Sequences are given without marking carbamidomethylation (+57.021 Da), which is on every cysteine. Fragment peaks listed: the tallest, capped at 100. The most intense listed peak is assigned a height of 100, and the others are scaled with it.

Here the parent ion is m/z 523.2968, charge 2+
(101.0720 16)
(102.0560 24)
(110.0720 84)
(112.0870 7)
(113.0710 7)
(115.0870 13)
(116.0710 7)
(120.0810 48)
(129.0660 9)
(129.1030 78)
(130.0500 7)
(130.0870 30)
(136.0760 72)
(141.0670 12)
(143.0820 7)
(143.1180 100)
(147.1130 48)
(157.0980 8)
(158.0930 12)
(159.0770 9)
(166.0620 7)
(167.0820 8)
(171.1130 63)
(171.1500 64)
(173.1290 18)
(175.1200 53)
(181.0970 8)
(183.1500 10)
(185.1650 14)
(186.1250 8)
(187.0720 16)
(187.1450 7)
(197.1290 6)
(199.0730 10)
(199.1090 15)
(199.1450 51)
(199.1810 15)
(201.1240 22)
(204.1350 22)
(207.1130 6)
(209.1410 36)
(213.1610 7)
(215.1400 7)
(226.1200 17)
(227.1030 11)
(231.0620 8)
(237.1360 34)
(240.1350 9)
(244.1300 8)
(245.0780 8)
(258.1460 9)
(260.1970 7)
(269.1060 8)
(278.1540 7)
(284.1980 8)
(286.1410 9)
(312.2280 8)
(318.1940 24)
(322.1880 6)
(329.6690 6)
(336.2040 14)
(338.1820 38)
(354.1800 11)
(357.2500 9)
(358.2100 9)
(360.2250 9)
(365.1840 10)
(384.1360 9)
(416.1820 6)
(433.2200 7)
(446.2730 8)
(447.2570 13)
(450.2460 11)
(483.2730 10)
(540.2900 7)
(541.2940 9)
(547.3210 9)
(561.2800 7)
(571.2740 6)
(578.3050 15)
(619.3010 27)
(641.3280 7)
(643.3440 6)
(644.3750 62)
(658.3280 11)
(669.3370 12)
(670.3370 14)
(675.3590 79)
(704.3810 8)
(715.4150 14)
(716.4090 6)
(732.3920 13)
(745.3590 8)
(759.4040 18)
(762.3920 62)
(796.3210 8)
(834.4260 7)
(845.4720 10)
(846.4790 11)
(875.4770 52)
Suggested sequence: AVLSPQQFR
Confidence: 0.90
Modifications: none
Chemical formula: C47H76N14O13
Calculated mass: 1044.5716 Da
Source protein: Peptide-methionine (R)-S-oxide reductase (NCU03891, Q7RZD6)
Position in protein: 105-113
Measured neutral mass: 1044.579 Da
Stretches of unproven order: A1-V2
Fragment assignments: 101.0720 imm Q, 112.0870 imm R-NH3, 120.0810 imm F, 143.1180 a2, 158.0930 y1-NH3, 171.1130 b2, 175.1200 y1, 284.1980 b3, 322.1880 y2, 329.6690 y5-NH3^2, 338.1820 y5^2, 354.1800 int. PQQ, 433.2200 y3-NH3, 450.2460 y3, 561.2800 y4-NH3, 578.3050 y4, 658.3280 y5-NH3, 675.3590 y5, 745.3590 y6-NH3, 762.3920 y6, 875.4770 y7

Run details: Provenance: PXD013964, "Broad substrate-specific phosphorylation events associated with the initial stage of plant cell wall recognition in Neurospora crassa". The sample comes from Neurospora crassa. The sample: strain: FGSC 2489; genotype: wild type; medium: Vogel's salts, pre-grown on 2% sucrose; treatment: D-xylose; dose: 2 mM; time: 2 minute. Proteolytic enzyme: trypsin. The experiment used Q Exactive as its mass spectrometer.